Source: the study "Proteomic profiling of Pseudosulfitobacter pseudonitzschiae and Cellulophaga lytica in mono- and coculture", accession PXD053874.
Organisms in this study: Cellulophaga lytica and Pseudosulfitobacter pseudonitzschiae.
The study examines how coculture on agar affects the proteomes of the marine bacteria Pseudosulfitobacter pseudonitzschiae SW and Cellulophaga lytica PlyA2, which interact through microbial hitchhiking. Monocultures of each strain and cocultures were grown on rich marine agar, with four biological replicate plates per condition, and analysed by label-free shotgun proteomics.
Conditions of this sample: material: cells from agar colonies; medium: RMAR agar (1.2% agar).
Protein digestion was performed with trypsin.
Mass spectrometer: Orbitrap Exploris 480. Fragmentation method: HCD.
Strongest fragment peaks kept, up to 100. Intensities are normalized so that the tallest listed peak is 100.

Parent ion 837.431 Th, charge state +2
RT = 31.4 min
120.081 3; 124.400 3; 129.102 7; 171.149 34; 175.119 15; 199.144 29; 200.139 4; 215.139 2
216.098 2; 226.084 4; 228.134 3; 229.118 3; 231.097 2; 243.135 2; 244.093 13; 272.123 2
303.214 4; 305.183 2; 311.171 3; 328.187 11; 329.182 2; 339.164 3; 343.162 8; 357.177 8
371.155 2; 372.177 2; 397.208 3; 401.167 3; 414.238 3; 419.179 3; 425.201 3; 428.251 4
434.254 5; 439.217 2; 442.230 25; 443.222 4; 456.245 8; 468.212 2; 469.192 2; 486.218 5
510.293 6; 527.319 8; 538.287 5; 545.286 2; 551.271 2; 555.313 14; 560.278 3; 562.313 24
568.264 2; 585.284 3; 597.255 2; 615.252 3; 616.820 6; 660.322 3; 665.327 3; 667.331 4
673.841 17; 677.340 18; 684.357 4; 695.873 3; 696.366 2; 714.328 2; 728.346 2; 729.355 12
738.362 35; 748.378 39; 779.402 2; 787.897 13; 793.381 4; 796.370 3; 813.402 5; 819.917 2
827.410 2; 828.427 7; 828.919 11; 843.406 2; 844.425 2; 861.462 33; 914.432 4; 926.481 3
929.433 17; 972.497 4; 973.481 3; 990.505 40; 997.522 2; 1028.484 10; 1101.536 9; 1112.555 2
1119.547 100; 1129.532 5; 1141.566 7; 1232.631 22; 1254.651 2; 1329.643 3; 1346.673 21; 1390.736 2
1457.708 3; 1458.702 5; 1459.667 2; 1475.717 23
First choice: VVENIEELADQMKR, probability 0.99
PTMs: none; Molecular formula: C70H120N20O25S; Monoisotopic mass: 1672.8454 Da; Share of listed intensity explained: 83%; Backbone bonds with an ion: 13 of 13; Protein: Pyruvate carboxylase (Celly_2420, F0RHH1); Species: Cellulophaga lytica
Explained peaks:
ion	m/z
y1	175.12
y2	303.21
y3	434.25
y4	562.31
y5	677.34
y6	748.38
y7	861.46
y8	990.51
y9	1119.55
y9^2	560.28
y10	1232.63
y10^2	616.82
y11	1346.67
y11^2	673.84
y12	1475.72
y12^2	738.36
y13^2	787.90
b2	199.14
b3	328.19
b4	442.23
b5	555.31
b6	684.36
b7	813.40
b8	926.48
b9	997.52
b10	1112.56
y4-NH3	545.29
y8-H2O	972.50
y8-NH3	973.48
y9-H2O	1101.54
y9-H2O^2	551.27
y11-NH3	1329.64
y11-NH3^2	665.33
y12-H2O	1457.71
y12-NH3	1458.70
y12-H2O^2	729.36
b4-NH3	425.20
b5-NH3	538.29
b6-NH3	667.33
b7-NH3	796.37
a2	171.15
a4	414.24
a5	527.32
p-H2O^2	828.43
p-NH3^2	828.92
int(NI-CO)	200.14
int(IE-CO)	215.14
int(EN-CO)	216.10
int(EN-H2O)	226.08
int(NI)	228.13
int(VE)	229.12
int(IE)	243.14
int(EN)	244.09
int(ENI-H2O)	339.16
int(VEN)	343.16
int(ENI)	357.18
int(IEE)	372.18
int(VENI)	456.25
int(ENIE)	486.22